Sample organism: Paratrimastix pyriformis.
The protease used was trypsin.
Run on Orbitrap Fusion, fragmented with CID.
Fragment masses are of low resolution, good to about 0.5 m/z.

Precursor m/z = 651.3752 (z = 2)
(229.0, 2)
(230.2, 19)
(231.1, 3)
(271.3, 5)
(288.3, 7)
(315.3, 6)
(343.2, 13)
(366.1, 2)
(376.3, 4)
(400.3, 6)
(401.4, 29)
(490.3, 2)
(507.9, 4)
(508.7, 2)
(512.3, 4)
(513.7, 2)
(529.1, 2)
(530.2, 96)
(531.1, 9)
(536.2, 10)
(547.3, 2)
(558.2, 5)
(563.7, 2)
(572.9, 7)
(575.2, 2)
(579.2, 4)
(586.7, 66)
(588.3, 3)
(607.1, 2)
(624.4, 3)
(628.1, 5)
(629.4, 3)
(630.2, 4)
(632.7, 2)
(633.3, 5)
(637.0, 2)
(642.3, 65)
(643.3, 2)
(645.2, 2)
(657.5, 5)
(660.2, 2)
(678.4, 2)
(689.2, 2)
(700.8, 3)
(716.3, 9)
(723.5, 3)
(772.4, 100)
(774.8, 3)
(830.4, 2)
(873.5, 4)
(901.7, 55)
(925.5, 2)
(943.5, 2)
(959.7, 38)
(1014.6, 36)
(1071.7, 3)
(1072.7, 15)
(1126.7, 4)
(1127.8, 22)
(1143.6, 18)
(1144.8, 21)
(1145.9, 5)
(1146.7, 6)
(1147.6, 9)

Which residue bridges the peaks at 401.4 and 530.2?
The residue matching the gap of 128.8 is glutamate (E), residue mass 129.0.

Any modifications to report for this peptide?
Yes. To report: a TMT 6/10/11-plex tag on the N-terminus.

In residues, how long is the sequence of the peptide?
Its length is 9 residues.

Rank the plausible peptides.
[TMT6plex]-LGWADEIIR 99%

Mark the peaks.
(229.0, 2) [?]
(230.2, 19) [?]
(231.1, 3) [?]
(271.3, 5) [y2-NH3]
(288.3, 7) [y2]
(315.3, 6) [a1]
(343.2, 13) [b1]
(366.1, 2) [?]
(376.3, 4) [?]
(400.3, 6) [b2]
(401.4, 29) [y3]
(490.3, 2) [?]
(507.9, 4) [?]
(508.7, 2) [?]
(512.3, 4) [y4-H2O]
(513.7, 2) [?]
(529.1, 2) [?]
(530.2, 96) [y4]
(531.1, 9) [y4 isotope]
(536.2, 10) [?]
(547.3, 2) [?]
(558.2, 5) [?]
(563.7, 2) [?]
(572.9, 7) [?]
(575.2, 2) [?]
(579.2, 4) [?]
(586.7, 66) [b3]
(588.3, 3) [?]
(607.1, 2) [?]
(624.4, 3) [?]
(628.1, 5) [?]
(629.4, 3) [?]
(630.2, 4) [?]
(632.7, 2) [?]
(633.3, 5) [?]
(637.0, 2) [?]
(642.3, 65) [p-H2O 2+]
(643.3, 2) [?]
(645.2, 2) [?]
(657.5, 5) [b4]
(660.2, 2) [?]
(678.4, 2) [?]
(689.2, 2) [?]
(700.8, 3) [?]
(716.3, 9) [y6]
(723.5, 3) [?]
(772.4, 100) [b5]
(774.8, 3) [?]
(830.4, 2) [?]
(873.5, 4) [?]
(901.7, 55) [b6]
(925.5, 2) [?]
(943.5, 2) [?]
(959.7, 38) [y8]
(1014.6, 36) [b7]
(1071.7, 3) [?]
(1072.7, 15) [?]
(1126.7, 4) [?]
(1127.8, 22) [b8]
(1143.6, 18) [?]
(1144.8, 21) [?]
(1145.9, 5) [?]
(1146.7, 6) [?]
(1147.6, 9) [?]

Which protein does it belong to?
IPT/TIG domain protein (PAPYR_8378, A0ABQ8UD88), residues 502 to 510.

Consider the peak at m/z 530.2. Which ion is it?
Ion y4 is the peak at m/z 530.2: the last 4 residues (EIIR), charge 1+.

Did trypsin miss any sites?
The peptide contains none.

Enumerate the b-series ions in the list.
b1, b2, b3, b4, b5, b6, b7 and b8.